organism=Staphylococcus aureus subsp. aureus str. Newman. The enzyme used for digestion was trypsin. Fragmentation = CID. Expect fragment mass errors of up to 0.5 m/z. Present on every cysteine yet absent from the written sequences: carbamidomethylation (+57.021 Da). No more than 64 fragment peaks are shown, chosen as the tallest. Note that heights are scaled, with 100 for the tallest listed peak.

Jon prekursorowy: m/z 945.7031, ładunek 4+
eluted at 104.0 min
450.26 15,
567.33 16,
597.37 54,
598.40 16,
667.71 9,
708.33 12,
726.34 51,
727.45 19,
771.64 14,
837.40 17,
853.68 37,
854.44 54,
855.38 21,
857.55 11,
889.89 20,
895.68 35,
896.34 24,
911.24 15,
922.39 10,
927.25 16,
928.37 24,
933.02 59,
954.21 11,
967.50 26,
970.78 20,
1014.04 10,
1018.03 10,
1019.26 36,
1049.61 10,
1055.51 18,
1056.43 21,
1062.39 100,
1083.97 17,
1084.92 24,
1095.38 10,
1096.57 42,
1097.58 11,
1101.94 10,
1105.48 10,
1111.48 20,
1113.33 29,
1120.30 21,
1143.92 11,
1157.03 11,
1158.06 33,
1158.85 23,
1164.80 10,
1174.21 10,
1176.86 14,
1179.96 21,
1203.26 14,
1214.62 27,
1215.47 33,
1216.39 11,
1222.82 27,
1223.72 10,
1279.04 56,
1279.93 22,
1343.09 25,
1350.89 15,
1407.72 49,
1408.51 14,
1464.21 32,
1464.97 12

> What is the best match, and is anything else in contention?
LMAQSSIKPMVNQIEVHPYFNQQELQEFCDR
Match probability: 99%
Runners-up: n/a

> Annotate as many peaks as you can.
m/z 1279.04: b22++
m/z 854.44: y6
m/z 597.37: y4
m/z 726.34: y5
m/z 1096.57: y8
m/z 1019.26: b26+++
m/z 895.68: b23+++
m/z 1158.06: b20++
m/z 1464.21: b25++
m/z 1214.62: b21++
m/z 967.50: y7
m/z 1343.09: b23++
m/z 1120.30: y17++
m/z 855.38: y6 iso1
m/z 727.45: y5 iso1
m/z 1055.51: y16++
m/z 837.40: y6-NH3
m/z 1083.97: y26+++ or b19++
m/z 598.40: y4 iso1
m/z 450.26: y3
m/z 1176.86: y18++
m/z 771.64: b14++
m/z 708.33: y5-H2O
m/z 1097.58: y8 iso1
m/z 954.21: b17++

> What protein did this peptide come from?
Aldo/keto reductase family protein (NWMN_0672, A0A0H3K7I4), residues 149 to 179.